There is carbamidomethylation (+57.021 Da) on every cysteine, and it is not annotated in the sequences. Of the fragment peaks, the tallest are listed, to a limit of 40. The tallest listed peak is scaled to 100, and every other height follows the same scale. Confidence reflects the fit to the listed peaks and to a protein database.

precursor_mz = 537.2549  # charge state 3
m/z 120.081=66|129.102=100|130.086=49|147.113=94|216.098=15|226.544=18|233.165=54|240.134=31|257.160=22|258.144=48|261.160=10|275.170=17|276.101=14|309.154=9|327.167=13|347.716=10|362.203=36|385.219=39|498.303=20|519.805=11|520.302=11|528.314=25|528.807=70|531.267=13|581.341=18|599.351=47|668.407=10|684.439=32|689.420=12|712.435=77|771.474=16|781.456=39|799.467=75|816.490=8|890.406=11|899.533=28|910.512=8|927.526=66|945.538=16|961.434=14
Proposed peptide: FIASTEADTHENFK
Confidence in the match: fairly high
PTMs: none | Chemical formula: C71H104N18O25 | Precursor error: +0.5 ppm | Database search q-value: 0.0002 | Protein match: Enoyl-[acyl-carrier-protein] reductase FabK (fabK, A0ABX5QUX9) | Protein's organism: Fervidobacterium changbaicum | Observed mass: 1608.743 Da | Residues the ladder does not order: F1-I2, A3-E6, D8-F13
Fragment assignments:
120.081 imm. F
129.102 y1-H2O
130.086 y1-NH3
147.113 y1
233.165 a2
261.160 b2
890.406 y7
961.434 y8

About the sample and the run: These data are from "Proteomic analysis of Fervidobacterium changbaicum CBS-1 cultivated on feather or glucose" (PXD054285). The sample was prepared from Fervidobacterium changbaicum. The sample: strain: CBS-1; genome: CP026721. Digestion enzyme: trypsin. Spectra from Orbitrap Exploris 480.